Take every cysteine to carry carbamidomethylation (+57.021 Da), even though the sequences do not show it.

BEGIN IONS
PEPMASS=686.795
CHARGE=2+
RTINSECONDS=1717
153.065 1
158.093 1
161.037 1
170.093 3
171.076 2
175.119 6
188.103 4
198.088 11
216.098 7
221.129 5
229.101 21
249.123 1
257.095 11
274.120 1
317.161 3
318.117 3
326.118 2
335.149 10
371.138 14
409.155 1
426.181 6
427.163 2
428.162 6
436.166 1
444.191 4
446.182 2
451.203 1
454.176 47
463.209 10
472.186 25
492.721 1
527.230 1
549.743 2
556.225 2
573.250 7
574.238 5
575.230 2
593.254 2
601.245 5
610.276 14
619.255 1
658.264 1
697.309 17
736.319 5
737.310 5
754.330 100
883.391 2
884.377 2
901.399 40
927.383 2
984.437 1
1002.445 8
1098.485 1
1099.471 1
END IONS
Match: CIN(-nh3)TFGSFQCR (likely)
Measured neutral mass: 1371.575 Da
Peak annotations: 158.093: y1-NH3; 175.119: y1; 221.129: int. TF-CO; 249.123: int. TF; 274.120: b2; 335.149: y2; 371.138: b3; 436.166: int. FQC; 444.191: a4; 446.182: y3-NH3; 451.203: y7^2; 454.176: b4-H2O; 463.209: y3; 472.186: b4; 492.721: y8-H2O^2; 593.254: y4-NH3; 601.245: b5-H2O; 610.276: y4; 619.255: b5; 658.264: b6-H2O; 697.309: y5; 736.319: y6-H2O; 737.310: y6-NH3; 754.330: y6; 883.391: y7-H2O; 884.377: y7-NH3; 901.399: y7; 984.437: y8-H2O; 1002.445: y8; 1099.471: y9

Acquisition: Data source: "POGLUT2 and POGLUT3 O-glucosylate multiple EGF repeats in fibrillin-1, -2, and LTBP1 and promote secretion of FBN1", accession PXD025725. The sample under study is from Homo sapiens. The proteins were cleaved with trypsin. Spectra were acquired by HCD fragmentation; the instrument was Q Exactive.